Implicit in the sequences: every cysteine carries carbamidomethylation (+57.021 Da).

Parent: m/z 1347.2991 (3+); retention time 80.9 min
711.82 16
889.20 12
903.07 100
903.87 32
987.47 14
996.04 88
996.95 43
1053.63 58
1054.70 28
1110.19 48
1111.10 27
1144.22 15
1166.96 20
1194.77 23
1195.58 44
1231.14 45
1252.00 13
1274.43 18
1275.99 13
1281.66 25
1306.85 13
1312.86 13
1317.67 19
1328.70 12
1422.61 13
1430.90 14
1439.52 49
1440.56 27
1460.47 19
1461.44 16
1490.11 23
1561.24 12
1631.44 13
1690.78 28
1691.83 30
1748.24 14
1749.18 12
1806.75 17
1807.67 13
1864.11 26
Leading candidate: QAIDDDCNQTGQMTAGLLDWPQ(+0.98)GTFASQVTLEGDKVK at M+1, probability 35%; alternatively QAIDDDCNQTGQ(+0.98)MTAGLLDWPQGTFASQVTLEGDKVK at M+1, probability 20%; alternatively QAIDDDCN(+0.98)QTGQMTAGLLDWPQGTFASQ(+0.98)VTLEGDKVK, probability 10%; alternatively QAIDDDCNQ(+0.98)TGQMTAGLLDWPQGTFASQ(+0.98)VTLEGDKVK, probability 5%
Measured neutral mass: 4038.875 Da (M+1 peak)
Peak identities under the best match: y19^2 = 1053.63, y20^2 = 1110.19, y21^2 = 1166.96, y22^2 = 1195.58, y23^2 = 1231.14, y24^2 = 1281.66, y27^2 = 1439.52, y28^2 = 1490.11, y33^2 = 1806.75, y34^2 = 1864.11, y16-H2O = 1690.78, y18-H2O^2 = 987.47, y27-H2O^2 = 1430.90, b13-NH3 = 1460.47, b13-NH3 isotope = 1461.44, y16-H2O isotope = 1691.83

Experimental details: Digested with trypsin. Tandem mass spectra were obtained by CID. Fragment masses are of low resolution, good to about 0.5 m/z.